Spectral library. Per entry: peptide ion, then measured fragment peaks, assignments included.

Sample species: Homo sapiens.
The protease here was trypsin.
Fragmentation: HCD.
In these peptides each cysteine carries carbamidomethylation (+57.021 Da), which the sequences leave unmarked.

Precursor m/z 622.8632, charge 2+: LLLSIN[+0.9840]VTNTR
86.097 ... 1000 "immonium L/I" / 88.040 ... 24 / 97.065 ... 24 / 101.071 ... 52
102.055 ... 54 / 104.053 ... 30 / 110.071 ... 78 / 113.060 ... 27
116.070 ... 18 / 120.081 ... 220 / 123.080 ... 18 / 129.102 ... 97
130.086 ... 46 / 136.075 ... 145 / 143.117 ... 40 / 147.112 ... 84
156.076 ... 52 / 157.097 ... 23 / 157.133 ... 87 / 159.076 ... 35
159.091 ... 29 / 169.134 ... 17 / 171.113 ... 34 / 173.092 ... 19
173.128 ... 83 "internal LS-CO" / 175.119 ... 97 "y1" / 177.102 ... 27 / 183.113 ... 33 "internal LS-H2O"
185.092 ... 23 / 185.128 ... 79 / 185.164 ... 31 / 187.072 ... 19
187.107 ... 16 / 187.144 ... 19 / 197.128 ... 17 / 199.180 ... 562 "a2"
201.123 ... 148 "internal LS" / 205.097 ... 26 / 207.113 ... 28 / 212.103 ... 18
213.086 ... 18 / 215.139 ... 52 / 226.118 ... 18 / 227.102 ... 19
227.175 ... 424 "b2" / 228.133 ... 35 / 229.118 ... 49 "internal IN[+0.9840]" / 229.154 ... 97
231.114 ... 40 / 241.081 ... 16 / 243.133 ... 18 / 244.165 ... 37
249.123 ... 58 / 249.159 ... 106 / 251.101 ... 22 / 259.107 ... 17
260.196 ... 35 / 276.166 ... 17 "y2" / 277.154 ... 61 / 279.097 ... 17
280.100 ... 17 / 286.140 ... 21 / 296.196 ... 60 "internal LLS-H2O" / 298.212 ... 46
303.144 ... 19 / 314.207 ... 26 "internal LLS" / 318.182 ... 18 / 340.259 ... 35 "b3"
390.208 ... 19 "y3" / 409.280 ... 49 "b4-H2O" / 427.291 ... 22 "b4" / 474.269 ... 65
491.257 ... 73 "y4" / 555.361 ... 24 / 566.308 ... 18 / 573.335 ... 87
590.325 ... 141 "y5" / 598.332 ... 28 / 642.394 ... 62 / 652.303 ... 22
657.331 ... 22 / 686.419 ... 86 / 705.350 ... 264 "y6" / 730.446 ... 24
732.377 ... 56 / 741.462 ... 68 / 799.503 ... 41 / 818.434 ... 133 "y7"
845.464 ... 29 / 869.521 ... 56 / 887.455 ... 20 "y8-H2O" / 905.466 ... 357 "y8"
916.520 ... 21 / 927.516 ... 20 / 968.591 ... 59 / 974.505 ... 28
1000.535 ... 19 "y9-H2O" / 1017.574 ... 65 / 1018.553 ... 271 "y9" / 1131.620 ... 18
Estimated probability: 99%